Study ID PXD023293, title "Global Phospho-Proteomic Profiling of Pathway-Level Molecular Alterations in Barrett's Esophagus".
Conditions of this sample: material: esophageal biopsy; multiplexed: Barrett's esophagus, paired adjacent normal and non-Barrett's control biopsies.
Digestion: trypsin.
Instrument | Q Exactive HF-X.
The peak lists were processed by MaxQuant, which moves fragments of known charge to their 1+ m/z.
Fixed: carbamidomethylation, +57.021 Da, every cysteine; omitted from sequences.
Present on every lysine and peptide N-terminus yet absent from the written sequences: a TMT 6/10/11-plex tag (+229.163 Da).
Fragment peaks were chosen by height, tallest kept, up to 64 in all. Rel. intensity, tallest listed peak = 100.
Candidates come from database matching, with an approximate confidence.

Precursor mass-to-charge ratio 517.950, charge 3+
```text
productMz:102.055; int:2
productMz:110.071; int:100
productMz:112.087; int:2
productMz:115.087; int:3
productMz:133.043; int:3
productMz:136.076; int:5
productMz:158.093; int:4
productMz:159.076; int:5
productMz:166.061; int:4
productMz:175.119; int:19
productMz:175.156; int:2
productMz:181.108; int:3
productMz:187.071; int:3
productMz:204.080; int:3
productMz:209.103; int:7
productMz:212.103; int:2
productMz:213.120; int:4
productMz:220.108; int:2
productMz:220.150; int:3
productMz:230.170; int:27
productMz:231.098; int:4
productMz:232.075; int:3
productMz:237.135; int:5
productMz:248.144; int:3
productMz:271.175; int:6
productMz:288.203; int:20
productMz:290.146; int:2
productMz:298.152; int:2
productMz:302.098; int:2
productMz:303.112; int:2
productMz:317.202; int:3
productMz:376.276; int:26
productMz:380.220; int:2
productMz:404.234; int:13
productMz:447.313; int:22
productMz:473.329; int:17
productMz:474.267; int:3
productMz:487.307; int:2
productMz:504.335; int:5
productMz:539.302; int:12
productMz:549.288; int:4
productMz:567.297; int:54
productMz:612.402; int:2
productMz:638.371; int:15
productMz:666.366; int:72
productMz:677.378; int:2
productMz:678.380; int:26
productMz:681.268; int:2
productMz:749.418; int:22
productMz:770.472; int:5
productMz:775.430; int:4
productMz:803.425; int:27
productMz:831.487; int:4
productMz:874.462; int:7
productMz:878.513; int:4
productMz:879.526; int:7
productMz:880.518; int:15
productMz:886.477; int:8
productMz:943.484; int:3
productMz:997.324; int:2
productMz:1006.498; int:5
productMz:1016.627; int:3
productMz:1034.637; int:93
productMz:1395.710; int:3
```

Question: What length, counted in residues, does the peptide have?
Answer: 10 amino acid residues.

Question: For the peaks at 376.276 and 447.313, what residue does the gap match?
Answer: gap=71.037; residue=alanine (A); residue mass=71.037

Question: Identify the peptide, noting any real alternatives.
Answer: SSYVHACAAK, very strong

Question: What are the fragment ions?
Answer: y1 +K (376.276) | y2 +A (447.313) | y4 +CA (678.380) | y5 +A (749.418) | y6 +H (886.477) | b1 +S (317.202) | b2 +S (404.234) | b3 +Y (567.297) | b4 +V (666.366) | b5 +H (803.425) | b6 +A (874.462) | b3-H2O (549.288) | a3 (539.302) | a4 (638.371) | a5 (775.430) | HA-CO internal (181.108) | AC-CO internal (204.080) | HA internal (209.103) | AC internal (232.075) | VH internal (237.135) | ACA internal (303.112) | immonium H (110.071) | immonium C(cam) (133.043) | immonium Y (136.076) | cleaved tag (230.170)

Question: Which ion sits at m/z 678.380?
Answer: The peak at m/z 678.380 is assigned to y4, which represents the last 4 residues (CAAK), charge 1+.

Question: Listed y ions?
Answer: y1, y2, y4, y5 and y6.